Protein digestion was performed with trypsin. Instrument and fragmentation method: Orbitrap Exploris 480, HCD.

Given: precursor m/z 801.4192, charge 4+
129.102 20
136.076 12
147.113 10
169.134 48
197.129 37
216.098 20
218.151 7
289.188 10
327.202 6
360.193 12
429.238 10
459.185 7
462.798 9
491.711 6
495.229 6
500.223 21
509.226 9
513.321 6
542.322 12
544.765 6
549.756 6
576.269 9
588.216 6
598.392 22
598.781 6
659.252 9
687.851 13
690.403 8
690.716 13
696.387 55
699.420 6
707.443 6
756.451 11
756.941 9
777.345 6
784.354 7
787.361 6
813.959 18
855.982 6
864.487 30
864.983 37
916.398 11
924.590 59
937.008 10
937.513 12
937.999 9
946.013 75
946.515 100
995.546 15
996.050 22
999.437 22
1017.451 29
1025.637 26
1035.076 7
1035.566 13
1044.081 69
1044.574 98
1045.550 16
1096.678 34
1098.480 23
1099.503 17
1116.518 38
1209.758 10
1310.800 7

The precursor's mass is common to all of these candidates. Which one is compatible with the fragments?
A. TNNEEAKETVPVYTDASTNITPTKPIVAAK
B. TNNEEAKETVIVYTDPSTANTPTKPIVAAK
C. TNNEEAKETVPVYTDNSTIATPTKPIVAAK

C = TNNEEAKETVPVYTDNSTIATPTKPIVAAK. Number of matched b and y ions: 24 for A, 20 for B and 26 for C.

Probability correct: 99%
Assignments:
y1-18	129.102
imm Y	136.076
y1	147.113
int. VP-28	169.134
int. VP	197.129
b2	216.098
y2	218.151
y3	289.188
int. PTK	327.202
int. PVY	360.193
b4	459.185
y9(2+)	462.798
b9-18(2+)	500.223
b9(2+)	509.226
y10(2+)	513.321
b10-18(2+)	549.756
int. PVYTD	576.269
y6	598.392
b11-17(2+)	598.781
y20(3+)	696.387
y14(2+)	699.420
y15(2+)	756.451
b7	787.361
y16(2+)	813.959
y17(2+)	864.487
y17(2+) M+1	864.983
b8	916.398
y9	924.590
y18-18(2+)	937.008
y18-17(2+)	937.513
y18(2+)	946.013
y18(2+) M+1	946.515
y19(2+)	995.546
y19(2+) M+1	996.050
b9-18	999.437
b9	1017.451
y10	1025.637
y20-18(2+)	1035.076
y20-17(2+)	1035.566
y20(2+)	1044.081
y20(2+) M+1	1044.574
y11	1096.678
b10-17	1099.503
b10	1116.518
y12	1209.758
y13	1310.800